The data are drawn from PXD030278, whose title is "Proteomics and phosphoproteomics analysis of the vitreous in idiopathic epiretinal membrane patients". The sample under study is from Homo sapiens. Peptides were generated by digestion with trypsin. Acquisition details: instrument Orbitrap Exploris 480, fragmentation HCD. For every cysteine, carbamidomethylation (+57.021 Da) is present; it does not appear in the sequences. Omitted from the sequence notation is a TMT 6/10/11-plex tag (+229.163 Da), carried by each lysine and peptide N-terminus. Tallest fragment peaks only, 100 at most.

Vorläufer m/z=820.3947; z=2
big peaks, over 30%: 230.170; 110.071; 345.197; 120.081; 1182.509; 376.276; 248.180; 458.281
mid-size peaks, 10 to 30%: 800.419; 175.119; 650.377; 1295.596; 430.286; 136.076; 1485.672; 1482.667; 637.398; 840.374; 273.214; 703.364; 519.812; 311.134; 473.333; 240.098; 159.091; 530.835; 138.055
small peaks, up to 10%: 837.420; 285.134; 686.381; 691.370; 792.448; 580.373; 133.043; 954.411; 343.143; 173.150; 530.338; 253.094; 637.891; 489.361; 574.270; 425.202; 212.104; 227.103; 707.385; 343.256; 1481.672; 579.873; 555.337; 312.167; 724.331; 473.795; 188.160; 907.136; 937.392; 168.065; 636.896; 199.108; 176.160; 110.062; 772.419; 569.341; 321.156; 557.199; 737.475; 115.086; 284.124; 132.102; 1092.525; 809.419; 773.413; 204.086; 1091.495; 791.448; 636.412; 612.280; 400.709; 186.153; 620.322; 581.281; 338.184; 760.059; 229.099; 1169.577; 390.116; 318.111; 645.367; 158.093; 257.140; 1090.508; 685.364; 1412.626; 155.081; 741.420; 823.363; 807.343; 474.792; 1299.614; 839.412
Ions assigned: nothing assigned
Candidates, best first: no peptide assigned
Neutral mass: 1638.775 Da